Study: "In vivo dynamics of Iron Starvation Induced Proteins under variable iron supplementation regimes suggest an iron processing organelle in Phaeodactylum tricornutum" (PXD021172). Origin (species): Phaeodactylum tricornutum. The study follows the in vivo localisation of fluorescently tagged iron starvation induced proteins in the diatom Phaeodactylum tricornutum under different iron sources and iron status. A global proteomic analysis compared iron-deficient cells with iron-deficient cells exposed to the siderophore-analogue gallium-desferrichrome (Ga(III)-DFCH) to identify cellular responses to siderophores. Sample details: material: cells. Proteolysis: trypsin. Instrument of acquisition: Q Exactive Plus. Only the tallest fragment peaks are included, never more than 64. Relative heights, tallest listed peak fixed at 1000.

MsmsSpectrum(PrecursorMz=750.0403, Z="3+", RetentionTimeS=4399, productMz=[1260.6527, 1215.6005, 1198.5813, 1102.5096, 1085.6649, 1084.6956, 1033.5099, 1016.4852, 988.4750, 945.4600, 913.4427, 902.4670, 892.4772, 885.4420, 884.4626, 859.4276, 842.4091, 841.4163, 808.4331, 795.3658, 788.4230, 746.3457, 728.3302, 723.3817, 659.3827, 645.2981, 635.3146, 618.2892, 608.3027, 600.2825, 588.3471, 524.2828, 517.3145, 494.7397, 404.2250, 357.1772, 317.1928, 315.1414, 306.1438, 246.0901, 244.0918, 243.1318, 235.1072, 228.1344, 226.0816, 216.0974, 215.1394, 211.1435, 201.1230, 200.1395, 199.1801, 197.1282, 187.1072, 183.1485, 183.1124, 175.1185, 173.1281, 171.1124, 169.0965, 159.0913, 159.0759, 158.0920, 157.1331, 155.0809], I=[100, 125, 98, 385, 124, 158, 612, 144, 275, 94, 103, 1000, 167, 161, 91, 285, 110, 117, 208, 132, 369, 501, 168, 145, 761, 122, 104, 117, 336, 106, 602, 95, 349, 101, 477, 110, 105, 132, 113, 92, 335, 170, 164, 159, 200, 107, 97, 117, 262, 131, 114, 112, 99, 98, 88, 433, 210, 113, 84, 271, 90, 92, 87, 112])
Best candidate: TPGFSGAQLENLMNEAAISAAR [very strong]
Modifications: none
Elemental formula: C95H154N28O33S
Backbone bonds with an ion: 14 of 21
Protein match: AAA+ ATPase domain-containing protein (PHATRDRAFT_17504, B7FPI1)
Residues: 396-417
Taxon: Phaeodactylum tricornutum
Precursor neutral mass: 2247.099 Da
Order not shown by the fragments: T1-A7
Annotation:
902.4670	y9
659.3827	y7
1033.5099	y10
588.3471	y6
746.3457	b8
404.2250	y4
175.1185	y1
1102.5096	b11
788.4230	y8
517.3145	y5
244.0918	internal EN
859.4276	b9
988.4750	b10
201.1230	internal IS
173.1281	internal IS-CO
226.0816	internal EN-H2O
243.1318	internal LE
728.3302	b8-H2O
235.1072	internal FS
885.4420	y9-NH3
228.1344	a3
1016.4852	y10-NH3
1215.6005	b12
618.2892	b7
841.4163	b9-H2O
171.1124	a2
155.0809	internal PG
357.1772	internal LEN
842.4091	b9-NH3
216.0974	internal SGA
600.2825	b7-H2O
317.1928	y3
1198.5813	b12-NH3
215.1394	internal LE-CO
246.0901	internal MN
158.0920	y1-NH3
884.4626	y9-H2O
159.0759	internal SA
183.1124	internal IS-H2O